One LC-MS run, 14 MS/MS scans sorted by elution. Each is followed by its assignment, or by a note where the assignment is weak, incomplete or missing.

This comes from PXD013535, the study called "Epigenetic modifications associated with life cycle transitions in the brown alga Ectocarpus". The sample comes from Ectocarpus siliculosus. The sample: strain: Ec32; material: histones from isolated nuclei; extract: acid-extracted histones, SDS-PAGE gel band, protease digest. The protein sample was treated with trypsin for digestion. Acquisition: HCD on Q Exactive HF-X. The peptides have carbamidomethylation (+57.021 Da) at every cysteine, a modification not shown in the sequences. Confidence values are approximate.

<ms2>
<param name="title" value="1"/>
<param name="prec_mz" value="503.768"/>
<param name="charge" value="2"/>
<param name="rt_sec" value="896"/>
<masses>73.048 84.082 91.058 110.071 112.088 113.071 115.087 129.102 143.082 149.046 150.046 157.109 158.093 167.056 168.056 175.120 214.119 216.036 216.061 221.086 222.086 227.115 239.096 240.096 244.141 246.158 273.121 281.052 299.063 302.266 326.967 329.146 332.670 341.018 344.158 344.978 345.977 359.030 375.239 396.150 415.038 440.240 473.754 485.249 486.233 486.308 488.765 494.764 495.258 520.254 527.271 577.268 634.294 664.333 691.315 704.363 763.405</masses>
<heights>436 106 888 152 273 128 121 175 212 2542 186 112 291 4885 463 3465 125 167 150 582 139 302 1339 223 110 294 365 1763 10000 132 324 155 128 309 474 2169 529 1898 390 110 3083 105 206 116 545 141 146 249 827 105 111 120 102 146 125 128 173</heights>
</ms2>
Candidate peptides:
1) SRVHSHQR (confidence 90%)
Modified residues: none
Calculated monoisotopic mass: 1005.5217 Da
Source protein: Histone H2A (Esi_0306_0031, D7FWI4)
Observed mass: 1005.521 Da
Matched peaks: 110.071: immonium H; 112.088: immonium R-NH3; 157.109: y1-H2O; 158.093: y1-NH3; 175.120: y1; 227.115: b2-NH3; 244.141: b2; 332.670: y5++; 440.240: y3; 494.764: precursor-H2O++; 495.258: precursor-NH3++; 527.271: y4; 664.333: y5; 704.363: b6; 763.405: y6

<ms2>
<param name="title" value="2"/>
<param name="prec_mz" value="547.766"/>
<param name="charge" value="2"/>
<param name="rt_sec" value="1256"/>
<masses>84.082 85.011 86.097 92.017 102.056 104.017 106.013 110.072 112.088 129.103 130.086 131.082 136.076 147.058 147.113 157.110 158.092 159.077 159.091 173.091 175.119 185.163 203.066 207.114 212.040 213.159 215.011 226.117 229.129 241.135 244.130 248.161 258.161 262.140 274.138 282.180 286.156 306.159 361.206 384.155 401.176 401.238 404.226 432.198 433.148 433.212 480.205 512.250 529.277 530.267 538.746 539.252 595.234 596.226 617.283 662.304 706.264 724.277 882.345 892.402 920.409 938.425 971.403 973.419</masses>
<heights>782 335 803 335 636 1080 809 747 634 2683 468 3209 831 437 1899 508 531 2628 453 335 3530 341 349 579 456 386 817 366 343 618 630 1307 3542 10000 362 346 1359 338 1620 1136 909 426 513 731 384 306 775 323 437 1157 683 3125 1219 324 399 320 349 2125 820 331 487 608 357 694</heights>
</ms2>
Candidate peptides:
1) RFEEEASAR (confidence 90%)
Modified residues: none
Calculated monoisotopic mass: 1093.5152 Da
Source protein: Uncharacterized protein (Esi_0026_0095, D8LJL6)
Observed mass: 1093.517 Da
Matched peaks: 102.056: immonium E; 112.088: immonium R-NH3; 157.110: y1-H2O; 158.092: y1-NH3; 175.119: y1; 229.129: y2-NH3; 404.226: y4; 433.212: b3; 539.252: precursor-NH3++; 662.304: y6; 920.409: b8; 938.425: y8

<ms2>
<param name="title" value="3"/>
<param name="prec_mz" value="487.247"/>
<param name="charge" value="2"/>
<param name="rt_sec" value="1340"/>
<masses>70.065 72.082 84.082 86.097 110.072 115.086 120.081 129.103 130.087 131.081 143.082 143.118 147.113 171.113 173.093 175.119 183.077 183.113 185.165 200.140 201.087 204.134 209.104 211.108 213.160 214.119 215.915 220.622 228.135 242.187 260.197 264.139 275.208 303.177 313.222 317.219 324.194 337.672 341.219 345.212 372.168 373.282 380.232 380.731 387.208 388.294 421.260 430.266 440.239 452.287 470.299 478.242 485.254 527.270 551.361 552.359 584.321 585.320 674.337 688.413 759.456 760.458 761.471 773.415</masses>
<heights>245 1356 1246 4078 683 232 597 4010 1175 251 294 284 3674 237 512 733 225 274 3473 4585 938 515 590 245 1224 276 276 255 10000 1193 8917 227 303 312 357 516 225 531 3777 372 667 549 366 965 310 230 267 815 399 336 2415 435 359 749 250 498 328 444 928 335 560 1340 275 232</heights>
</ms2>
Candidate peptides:
1) EAVFSHGAR (confidence 90%)
Modified residues: none
Calculated monoisotopic mass: 972.4777 Da
Source protein: Uncharacterized protein (Esi_0000_0296, D8LB77)
Observed mass: 972.479 Da
Matched peaks: 72.082: immonium V; 110.072: immonium H; 120.081: immonium F; 173.093: a2; 175.119: y1; 183.077: b2-H2O; 201.087: b2; 220.622: y4++; 264.139: y5++; 303.177: y3; 337.672: y6++; 387.208: y7++; 440.239: y4; 478.242: precursor-H2O++; 527.270: y5; 674.337: y6
Probable second peptide in the scan: LVAHYLKK, 2+, precursor 486.31. Ions: 147.113: y1; 213.160: b2; 275.208: y2; 388.294: y3; 421.260: b4; 584.321: b5; 688.413: y5; 759.456: y6

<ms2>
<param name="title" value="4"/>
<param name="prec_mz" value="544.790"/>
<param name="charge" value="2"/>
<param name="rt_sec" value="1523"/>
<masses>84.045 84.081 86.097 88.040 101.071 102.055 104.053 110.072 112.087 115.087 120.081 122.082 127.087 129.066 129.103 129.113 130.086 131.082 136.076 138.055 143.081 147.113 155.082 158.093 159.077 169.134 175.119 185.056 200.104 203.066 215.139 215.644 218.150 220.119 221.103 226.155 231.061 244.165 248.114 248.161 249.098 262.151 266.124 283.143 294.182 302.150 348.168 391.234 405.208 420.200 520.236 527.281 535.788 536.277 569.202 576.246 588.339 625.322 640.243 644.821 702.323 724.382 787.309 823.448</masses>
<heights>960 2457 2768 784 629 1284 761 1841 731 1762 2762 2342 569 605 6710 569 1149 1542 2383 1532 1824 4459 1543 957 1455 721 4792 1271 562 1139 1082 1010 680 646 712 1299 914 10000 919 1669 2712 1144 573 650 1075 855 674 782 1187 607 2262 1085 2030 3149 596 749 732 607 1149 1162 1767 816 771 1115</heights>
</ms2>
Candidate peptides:
1) QHVVFTETK (confidence 99%)
Modified residues: none
Calculated monoisotopic mass: 1087.5662 Da
Source protein: 50S ribosomal protein L33 (Esi_0120_0053, D7FIH2)
Observed mass: 1087.565 Da
Matched peaks: 84.045: immonium E-H2O; 84.081: immonium K-NH3; 101.071: a1; 102.055: immonium E; 110.072: immonium H; 120.081: immonium F; 129.103: y1-H2O; 130.086: y1-NH3; 147.113: y1; 248.114: b2-H2O; 248.161: y2; 249.098: b2-NH3; 266.124: b2; 348.168: b3-NH3; 535.788: precursor-H2O++; 536.277: precursor-NH3++; 625.322: y5; 724.382: y6; 823.448: y7

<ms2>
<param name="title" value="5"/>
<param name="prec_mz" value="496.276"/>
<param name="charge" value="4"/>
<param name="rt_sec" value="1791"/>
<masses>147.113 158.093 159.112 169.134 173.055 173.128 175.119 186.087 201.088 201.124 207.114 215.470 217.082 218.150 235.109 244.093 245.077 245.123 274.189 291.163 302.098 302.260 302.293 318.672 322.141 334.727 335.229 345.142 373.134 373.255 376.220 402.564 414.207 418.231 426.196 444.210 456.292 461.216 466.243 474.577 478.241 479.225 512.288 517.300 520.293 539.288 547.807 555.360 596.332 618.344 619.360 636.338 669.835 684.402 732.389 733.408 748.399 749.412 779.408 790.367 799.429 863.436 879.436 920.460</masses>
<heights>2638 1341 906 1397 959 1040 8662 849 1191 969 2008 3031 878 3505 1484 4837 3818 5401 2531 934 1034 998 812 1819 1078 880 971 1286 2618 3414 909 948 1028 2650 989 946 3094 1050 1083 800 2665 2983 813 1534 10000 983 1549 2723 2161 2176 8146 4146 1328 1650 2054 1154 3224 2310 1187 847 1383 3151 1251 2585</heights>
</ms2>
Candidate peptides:
1) KGGQTHLGKPVFNTVAEAK (confidence 90%)
Modified residues: none
Calculated monoisotopic mass: 1981.0745 Da
Source protein: Succinate--CoA ligase [ADP-forming] subunit alpha, mitochondrial (SUCA, D7FJ40)
Observed mass: 1981.075 Da
Matched peaks: 147.113: y1; 201.124: y2-NH3; 218.150: y2; 418.231: y4; 517.300: y5; 618.344: y6; 732.389: y7; 733.408: b14++
Probable second peptide in the scan: AGDEVM[Oxidation]VVR, 2+, precursor 496.25. Ions: 175.119: y1; 244.093: b3; 274.189: y2; 373.134: b4; 373.255: y3; 520.293: y4; 619.360: y5; 748.399: y6; 863.436: y7

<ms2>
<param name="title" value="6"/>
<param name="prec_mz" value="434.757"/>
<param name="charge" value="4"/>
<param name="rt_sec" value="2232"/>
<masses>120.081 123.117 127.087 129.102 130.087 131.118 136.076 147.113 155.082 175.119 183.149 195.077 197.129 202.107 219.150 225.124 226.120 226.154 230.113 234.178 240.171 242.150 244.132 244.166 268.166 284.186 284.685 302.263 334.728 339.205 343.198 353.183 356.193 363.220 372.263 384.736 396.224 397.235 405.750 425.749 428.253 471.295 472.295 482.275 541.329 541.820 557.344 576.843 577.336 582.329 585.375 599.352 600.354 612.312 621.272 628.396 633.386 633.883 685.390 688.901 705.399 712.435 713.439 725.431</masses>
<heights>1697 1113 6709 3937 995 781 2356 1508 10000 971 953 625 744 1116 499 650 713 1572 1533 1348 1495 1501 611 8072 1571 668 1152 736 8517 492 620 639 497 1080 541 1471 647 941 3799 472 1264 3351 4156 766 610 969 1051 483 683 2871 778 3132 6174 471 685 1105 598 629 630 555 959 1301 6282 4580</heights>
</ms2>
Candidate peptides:
1) TQLQLADKLPAGQKPK (confidence 99%)
Modified residues: none
Calculated monoisotopic mass: 1734.9992 Da
Source protein: Uncharacterized protein (Esi_0046_0111, D7G1Z4)
Observed mass: 1734.999 Da
Matched peaks: 129.102: y1-H2O; 130.087: y1-NH3; 147.113: y1; 226.154: y2-H2O; 230.113: b2; 242.150: y4-NH3++; 244.166: y2; 343.198: b3; 363.220: y7++; 372.263: y3; 541.329: y10++; 557.344: y5; 576.843: y11++; 633.386: y12++; 633.883: y12++ M+1; 688.901: y13-NH3++; 725.431: y7
Probable second peptide in the scan: GPLQGGLPK, 2+, precursor 433.76. Ions: 155.082: b2; 268.166: b3; 396.224: b4; 471.295: y5; 599.352: y6; 712.435: y7

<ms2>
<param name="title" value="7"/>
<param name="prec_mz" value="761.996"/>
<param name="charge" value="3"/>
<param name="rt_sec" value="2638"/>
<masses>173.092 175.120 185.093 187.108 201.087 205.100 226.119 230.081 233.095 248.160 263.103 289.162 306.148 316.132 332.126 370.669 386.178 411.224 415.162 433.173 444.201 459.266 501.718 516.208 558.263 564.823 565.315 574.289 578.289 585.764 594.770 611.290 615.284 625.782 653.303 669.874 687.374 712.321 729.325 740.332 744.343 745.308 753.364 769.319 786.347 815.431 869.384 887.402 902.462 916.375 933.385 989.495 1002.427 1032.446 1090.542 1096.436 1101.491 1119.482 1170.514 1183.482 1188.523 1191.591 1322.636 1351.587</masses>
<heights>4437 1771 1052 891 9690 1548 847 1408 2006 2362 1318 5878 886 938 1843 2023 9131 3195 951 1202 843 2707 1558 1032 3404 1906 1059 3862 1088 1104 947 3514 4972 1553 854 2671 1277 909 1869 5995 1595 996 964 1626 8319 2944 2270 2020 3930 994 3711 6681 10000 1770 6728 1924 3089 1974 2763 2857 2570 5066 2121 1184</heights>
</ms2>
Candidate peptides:
1) RGGDPQEFDVSYM[Oxidation]GNGPGDNR (confidence 99%)
Modified residues: oxidation on M13
Calculated monoisotopic mass: 2282.9611 Da
Source protein: ADP ribosyltransferase domain-containing protein (Esi_0125_0013, D7FIZ4)
Observed mass: 2282.966 Da
Matched peaks: 175.120: y1; 187.108: internal-VS; 226.119: internal-PQ; 263.103: internal-FD; 289.162: y2; 306.148: b6++; 370.669: b7++; 386.178: b4; 444.201: b8++; 501.718: b9++; 558.263: y5; 585.764: b11-H2O++; 594.770: b11++; 611.290: b6; 615.284: y6; 729.325: y7; 740.332: b7; 769.319: y8-NH3; 786.347: y8; 869.384: b8-H2O; 887.402: b8; 933.385: y9; 1002.427: b9; 1032.446: y10-CH4SO; 1101.491: b10; 1119.482: y11-CH4SO; 1170.514: b11-H2O; 1183.482: y11; 1188.523: b11; 1351.587: b12
Probable second peptide in the scan: AEMTTSSGAIYYTK, 2+, precursor 761.86. Ions: 201.087: b2; 248.160: y2; 332.126: b3; 411.224: y3; 433.173: b4; 574.289: y4; 687.374: y5; 815.431: y7; 902.462: y8; 989.495: y9; 1090.542: y10; 1191.591: y11; 1322.636: y12

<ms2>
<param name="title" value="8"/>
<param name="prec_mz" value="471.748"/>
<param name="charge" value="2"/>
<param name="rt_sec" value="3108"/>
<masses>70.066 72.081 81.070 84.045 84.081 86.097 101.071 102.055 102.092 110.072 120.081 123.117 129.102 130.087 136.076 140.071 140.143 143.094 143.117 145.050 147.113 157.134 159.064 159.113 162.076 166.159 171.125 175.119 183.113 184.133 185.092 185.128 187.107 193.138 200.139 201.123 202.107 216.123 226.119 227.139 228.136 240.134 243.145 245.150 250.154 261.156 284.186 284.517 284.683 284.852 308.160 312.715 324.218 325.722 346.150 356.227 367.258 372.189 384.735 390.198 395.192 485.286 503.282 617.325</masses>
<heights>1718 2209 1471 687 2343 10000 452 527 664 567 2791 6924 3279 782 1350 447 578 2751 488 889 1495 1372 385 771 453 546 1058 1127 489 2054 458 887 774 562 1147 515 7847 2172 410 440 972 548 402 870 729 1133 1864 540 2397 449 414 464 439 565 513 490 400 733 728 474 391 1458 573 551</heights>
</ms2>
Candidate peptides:
1) [Gln->pyro-Glu]-QTLNLENK (confidence 99%)
Modified residues: cyclisation to pyroglutamate on the N-terminus
Calculated monoisotopic mass: 941.4818 Da
Source protein: Nodulation protein E (KAS, D8LBL8)
Observed mass: 941.481 Da
Matched peaks: 84.045: a1; 84.081: immonium K-NH3; 86.097: immonium L/I; 101.071: immonium Q; 102.055: immonium E; 129.102: y1-H2O; 130.087: y1-NH3; 147.113: y1; 185.092: a2; 243.145: y2-H2O; 261.156: y2; 308.160: b3-H2O; 372.189: y3-H2O; 390.198: y3; 503.282: y4; 617.325: y5

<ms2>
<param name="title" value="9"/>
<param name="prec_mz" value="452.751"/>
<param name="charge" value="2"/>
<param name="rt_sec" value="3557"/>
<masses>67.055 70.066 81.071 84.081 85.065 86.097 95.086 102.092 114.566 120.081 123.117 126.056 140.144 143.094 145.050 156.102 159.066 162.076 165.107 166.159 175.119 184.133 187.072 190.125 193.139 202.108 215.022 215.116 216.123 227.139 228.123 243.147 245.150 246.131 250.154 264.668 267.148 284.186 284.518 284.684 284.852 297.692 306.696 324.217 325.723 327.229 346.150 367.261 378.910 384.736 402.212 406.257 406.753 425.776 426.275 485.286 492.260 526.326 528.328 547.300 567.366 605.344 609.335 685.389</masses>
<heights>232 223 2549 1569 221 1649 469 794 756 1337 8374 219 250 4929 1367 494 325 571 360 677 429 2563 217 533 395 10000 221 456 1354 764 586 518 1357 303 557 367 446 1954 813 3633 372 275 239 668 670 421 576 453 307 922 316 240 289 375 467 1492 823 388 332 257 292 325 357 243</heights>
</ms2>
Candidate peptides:
1) EGLLSMVR (confidence 90%)
Modified residues: none
Calculated monoisotopic mass: 903.4848 Da
Source protein: Peptidyl-prolyl cis-trans isomerase (Esi_0042_0094, D7G0Y5)
Observed mass: 903.487 Da
Matched peaks: 86.097: immonium L/I; 175.119: y1; 187.072: b2; 492.260: y4; 605.344: y5

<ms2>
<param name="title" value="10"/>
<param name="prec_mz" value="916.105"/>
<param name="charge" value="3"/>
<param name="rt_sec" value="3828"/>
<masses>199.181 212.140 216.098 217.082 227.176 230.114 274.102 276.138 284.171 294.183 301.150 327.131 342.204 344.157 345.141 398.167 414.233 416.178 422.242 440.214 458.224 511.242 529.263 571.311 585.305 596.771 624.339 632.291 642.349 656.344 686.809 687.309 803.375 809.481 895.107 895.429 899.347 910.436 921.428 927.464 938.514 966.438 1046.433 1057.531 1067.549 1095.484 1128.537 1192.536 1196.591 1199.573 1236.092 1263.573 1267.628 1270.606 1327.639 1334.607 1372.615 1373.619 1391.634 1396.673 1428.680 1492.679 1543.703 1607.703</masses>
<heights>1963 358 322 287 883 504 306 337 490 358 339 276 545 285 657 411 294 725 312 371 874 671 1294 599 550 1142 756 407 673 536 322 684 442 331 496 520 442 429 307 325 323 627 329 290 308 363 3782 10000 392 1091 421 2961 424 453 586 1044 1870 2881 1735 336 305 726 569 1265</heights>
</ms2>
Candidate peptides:
1) M[Oxidation]KDQDFLGAAEKEAEEEAQVNLHK (confidence 90%)
Modified residues: oxidation on M1
Calculated monoisotopic mass: 2745.2916 Da
Source protein: Uncharacterized protein (Esi_0020_0173, D8LI03)
Observed mass: 2745.293 Da
Matched peaks: 212.140: b2-CH4SO; 276.138: b2; 284.171: y2; 910.436: precursor-NH3+++; 938.514: y8; 1067.549: y9; 1196.591: y10; 1236.092: y22++; 1267.628: y11; 1396.673: y12
Probable second peptide in the scan: LINTGAAPEYM[Oxidation]AYQFK, 2+, precursor 916.95. Ions: 227.176: b2; 294.183: y2; 422.242: y3; 585.305: y4; 656.344: y5; 803.375: y6; 966.438: y7; 1095.484: y8; 1192.536: y9; 1263.573: y10; 1334.607: y11; 1391.634: y12; 1492.679: y13

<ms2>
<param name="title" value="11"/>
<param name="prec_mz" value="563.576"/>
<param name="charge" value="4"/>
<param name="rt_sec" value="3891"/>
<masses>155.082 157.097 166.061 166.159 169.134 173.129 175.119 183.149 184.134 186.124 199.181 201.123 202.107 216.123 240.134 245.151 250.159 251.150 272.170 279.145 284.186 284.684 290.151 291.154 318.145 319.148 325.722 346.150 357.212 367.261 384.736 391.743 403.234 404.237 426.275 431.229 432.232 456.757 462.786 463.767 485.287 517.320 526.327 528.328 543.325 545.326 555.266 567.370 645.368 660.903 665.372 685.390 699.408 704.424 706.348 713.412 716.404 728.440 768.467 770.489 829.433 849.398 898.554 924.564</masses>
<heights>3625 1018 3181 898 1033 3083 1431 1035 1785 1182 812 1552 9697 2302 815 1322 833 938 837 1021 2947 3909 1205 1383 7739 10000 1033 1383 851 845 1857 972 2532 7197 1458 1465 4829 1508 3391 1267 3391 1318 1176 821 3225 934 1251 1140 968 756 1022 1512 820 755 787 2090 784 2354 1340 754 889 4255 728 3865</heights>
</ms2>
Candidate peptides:
1) GVTVIDMKSPISVPVGKPTLGR (confidence 90%)
Modified residues: none
Calculated monoisotopic mass: 2250.2770 Da
Source protein: ATP synthase subunit beta, chloroplastic (atpB, D1J7B4)
Observed mass: 2250.275 Da
Matched peaks: 157.097: b2; 175.119: y1; 240.134: b3-H2O; 272.170: y5++; 357.212: b4; 462.786: y9++; 543.325: y5; 660.903: y13++; 704.424: y14++; 728.440: y7; 768.467: y15++; 924.564: y9

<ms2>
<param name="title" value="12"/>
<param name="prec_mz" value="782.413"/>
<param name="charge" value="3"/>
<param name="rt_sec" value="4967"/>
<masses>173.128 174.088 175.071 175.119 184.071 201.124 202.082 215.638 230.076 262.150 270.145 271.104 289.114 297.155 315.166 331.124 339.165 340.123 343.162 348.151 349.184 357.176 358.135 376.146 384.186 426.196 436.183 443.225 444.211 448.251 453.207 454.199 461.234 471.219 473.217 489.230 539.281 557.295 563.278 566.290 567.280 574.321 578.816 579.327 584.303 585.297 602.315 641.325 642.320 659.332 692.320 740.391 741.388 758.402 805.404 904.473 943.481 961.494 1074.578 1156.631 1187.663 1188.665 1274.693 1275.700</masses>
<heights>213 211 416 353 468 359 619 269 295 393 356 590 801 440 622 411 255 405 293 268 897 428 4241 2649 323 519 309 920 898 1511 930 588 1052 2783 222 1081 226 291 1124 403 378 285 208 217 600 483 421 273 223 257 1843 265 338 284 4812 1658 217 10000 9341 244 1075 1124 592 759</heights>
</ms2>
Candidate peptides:
1) DGGLVKPLFM[Oxidation]DPADLVEAWKK (confidence 60%)
Observed mass: 2344.217 Da
Matched peaks: 202.082: a3; 230.076: b3; 315.166: a4; 343.162: b4; 578.816: y10++; 943.481: y16-H2O++; 1074.578: b10; 1156.631: y10

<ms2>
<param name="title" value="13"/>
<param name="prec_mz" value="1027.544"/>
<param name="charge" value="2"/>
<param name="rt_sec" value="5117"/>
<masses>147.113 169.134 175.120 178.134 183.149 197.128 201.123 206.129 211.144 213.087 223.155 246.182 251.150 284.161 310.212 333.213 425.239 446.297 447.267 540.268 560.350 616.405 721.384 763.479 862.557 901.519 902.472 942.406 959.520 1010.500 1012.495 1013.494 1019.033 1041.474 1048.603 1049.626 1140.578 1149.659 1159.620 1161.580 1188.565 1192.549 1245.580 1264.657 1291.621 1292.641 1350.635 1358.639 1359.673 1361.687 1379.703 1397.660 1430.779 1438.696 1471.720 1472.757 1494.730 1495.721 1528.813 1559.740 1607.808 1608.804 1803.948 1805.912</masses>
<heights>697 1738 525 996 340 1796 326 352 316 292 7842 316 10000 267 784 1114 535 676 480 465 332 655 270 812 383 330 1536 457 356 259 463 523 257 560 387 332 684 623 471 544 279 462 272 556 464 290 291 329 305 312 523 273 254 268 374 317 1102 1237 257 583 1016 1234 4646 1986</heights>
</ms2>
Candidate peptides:
1) HLPVIDDDTGEVFGLISVK (confidence 99%)
Modified residues: none
Calculated monoisotopic mass: 2053.0732 Da
Source protein: CBS domain-containing protein (Esi_0327_0031, D7FXG6)
Observed mass: 2053.073 Da
Matched peaks: 147.113: y1; 169.134: internal-PV-CO; 183.149: internal-LP-CO; 197.128: internal-PV; 201.123: internal-IS; 211.144: internal-LP; 223.155: a2; 246.182: y2; 251.150: b2; 310.212: internal-LPV; 333.213: y3; 425.239: internal-PVID; 446.297: y4; 447.267: b4; 540.268: internal-PVIDD; 560.350: b5; 616.405: y6; 763.479: y7; 902.472: y17++; 1019.033: precursor-NH3++; 1048.603: y10; 1149.659: y11; 1192.549: b11; 1264.657: y12; 1291.621: b12; 1361.687: y13-H2O; 1379.703: y13; 1438.696: b13; 1494.730: y14; 1495.721: b14; 1607.808: y15; 1608.804: b15; 1803.948: y17

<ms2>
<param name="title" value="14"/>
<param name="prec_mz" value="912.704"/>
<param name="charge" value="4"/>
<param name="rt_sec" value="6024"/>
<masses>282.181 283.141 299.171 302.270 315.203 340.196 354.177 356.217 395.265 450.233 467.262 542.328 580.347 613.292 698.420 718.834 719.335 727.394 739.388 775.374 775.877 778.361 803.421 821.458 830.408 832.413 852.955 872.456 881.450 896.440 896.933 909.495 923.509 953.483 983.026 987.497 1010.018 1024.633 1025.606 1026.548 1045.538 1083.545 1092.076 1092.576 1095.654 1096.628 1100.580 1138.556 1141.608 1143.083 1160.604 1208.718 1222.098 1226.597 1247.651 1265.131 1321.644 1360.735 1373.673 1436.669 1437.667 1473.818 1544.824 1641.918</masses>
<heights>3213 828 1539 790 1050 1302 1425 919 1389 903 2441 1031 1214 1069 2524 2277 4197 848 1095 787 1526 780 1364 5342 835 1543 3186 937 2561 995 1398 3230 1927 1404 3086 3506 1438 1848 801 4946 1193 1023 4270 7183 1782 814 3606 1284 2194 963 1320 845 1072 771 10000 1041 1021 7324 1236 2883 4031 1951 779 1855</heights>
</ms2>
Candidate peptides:
1) INAFDASIGTESCVMSFIVQRPITEPGFYLER (confidence 90%)
Modified residues: only the fixed ones
Calculated monoisotopic mass: 3646.7800 Da
Source protein: Ribulose bisphosphate carboxylase small subunit (rbcS, P24395)
Observed mass: 3646.787 Da
Matched peaks: 299.171: b3; 719.335: b7; 739.388: y12++; 803.421: y13++; 832.413: b8; 852.955: y14++; 881.450: y7; 909.495: y15++; 983.026: y16++; 1026.548: y17++; 1083.545: y18-NH3++; 1092.076: y18++; 1092.576: y18++ M+1; 1141.608: y19++; 1265.131: y21++